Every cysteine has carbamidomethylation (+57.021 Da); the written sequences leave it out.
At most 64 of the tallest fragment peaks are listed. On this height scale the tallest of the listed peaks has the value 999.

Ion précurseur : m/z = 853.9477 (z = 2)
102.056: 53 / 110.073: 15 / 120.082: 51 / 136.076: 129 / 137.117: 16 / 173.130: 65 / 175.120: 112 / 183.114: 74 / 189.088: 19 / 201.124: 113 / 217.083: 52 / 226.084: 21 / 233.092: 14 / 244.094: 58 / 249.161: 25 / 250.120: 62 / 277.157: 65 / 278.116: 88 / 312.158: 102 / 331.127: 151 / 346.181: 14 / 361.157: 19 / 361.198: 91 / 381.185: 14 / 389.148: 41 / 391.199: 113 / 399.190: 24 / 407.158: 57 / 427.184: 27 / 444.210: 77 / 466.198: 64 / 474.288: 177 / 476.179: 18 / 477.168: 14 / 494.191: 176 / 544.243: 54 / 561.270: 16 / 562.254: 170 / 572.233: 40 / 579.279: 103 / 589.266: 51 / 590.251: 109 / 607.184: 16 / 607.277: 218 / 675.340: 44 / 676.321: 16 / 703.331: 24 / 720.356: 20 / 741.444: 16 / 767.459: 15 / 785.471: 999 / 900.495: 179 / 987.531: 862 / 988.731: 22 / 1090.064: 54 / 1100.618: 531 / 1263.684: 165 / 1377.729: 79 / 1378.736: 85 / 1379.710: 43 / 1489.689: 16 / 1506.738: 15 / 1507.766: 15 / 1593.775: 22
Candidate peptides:
- ISENYISDPTILWR 99%
Modifications: none
Chemical formula: C78H119N19O24
Theoretical neutral mass: 1705.8675 Da
Precursor mass error: +7.8 ppm
Bonds covered: 11 of 13
Precursor neutral mass: 1705.881 Da
Residues the ladder does not order: P9-I11
Interpreted peaks:
- 785.471: y(6)
- 987.531: y(8)
- 1100.618: y(9)
- 607.277: b(5)
- 900.495: y(7)
- 474.288: y(3)
- 494.191: internal SENY
- 1263.684: y(10)
- 331.127: internal SEN
- 136.076: imm(Y)
- 201.124: b(2)
- 391.199: internal NYI
- 175.120: y(1)
- 590.251: b(5)-NH3
- 579.279: a(5)
- 312.158: b(3)-H2O
- 361.198: y(2)
- 278.116: internal NY
- 1378.736: y(11) M+1
- 1377.729: y(11)
- 444.210: b(4)
- 183.114: b(2)-H2O
- 173.130: a(2)
- 277.157: internal YI
- 250.120: internal NY-CO
- 244.094: internal EN
- 407.158: internal ENY
- 102.056: imm(E)
- 217.083: internal SE
- 589.266: b(5)-H2O
- 389.148: internal ENY-H2O
- 427.184: b(4)-NH3
- 249.161: internal YI-CO
- 703.331: b(6)-NH3
- 1593.775: y(13)
- 226.084: internal EN-H2O
- 720.356: b(6)
- 189.088: internal SE-CO
- 767.459: y(6)-H2O

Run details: The sample material stems from Homo sapiens. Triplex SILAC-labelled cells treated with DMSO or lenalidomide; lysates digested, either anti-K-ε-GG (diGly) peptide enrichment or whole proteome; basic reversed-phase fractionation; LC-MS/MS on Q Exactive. These are HCD spectra.